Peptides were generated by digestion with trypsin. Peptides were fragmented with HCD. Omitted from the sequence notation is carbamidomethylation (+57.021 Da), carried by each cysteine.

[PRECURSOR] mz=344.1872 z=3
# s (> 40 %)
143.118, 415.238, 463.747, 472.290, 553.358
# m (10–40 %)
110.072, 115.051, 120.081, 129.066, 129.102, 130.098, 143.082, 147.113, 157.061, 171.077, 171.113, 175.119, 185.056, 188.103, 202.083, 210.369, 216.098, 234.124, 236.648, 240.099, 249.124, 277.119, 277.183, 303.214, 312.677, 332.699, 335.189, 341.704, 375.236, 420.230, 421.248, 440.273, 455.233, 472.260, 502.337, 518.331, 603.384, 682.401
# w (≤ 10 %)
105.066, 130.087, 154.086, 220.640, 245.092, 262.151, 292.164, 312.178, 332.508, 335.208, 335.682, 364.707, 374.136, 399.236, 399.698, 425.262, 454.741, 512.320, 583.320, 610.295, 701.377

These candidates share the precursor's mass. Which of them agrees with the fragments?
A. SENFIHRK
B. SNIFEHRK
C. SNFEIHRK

Answer: C, SNFEIHRK.

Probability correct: 99%
Annotated peaks: 463.747 = y7-NH3++, 415.238 = y6++, 553.358 = y4+, 120.081 = F immonium, 440.273 = y3+, 277.183 = y4++, 682.401 = y5+, 110.072 = H immonium, 202.083 = b2+, 147.113 = y1+, 332.699 = y5-H2O++, 341.704 = y5++, 129.102 = y1-H2O+, 303.214 = y2+, 472.260 = y7++, 185.056 = b2-NH3+, 130.087 = y1-NH3+, 220.640 = y3++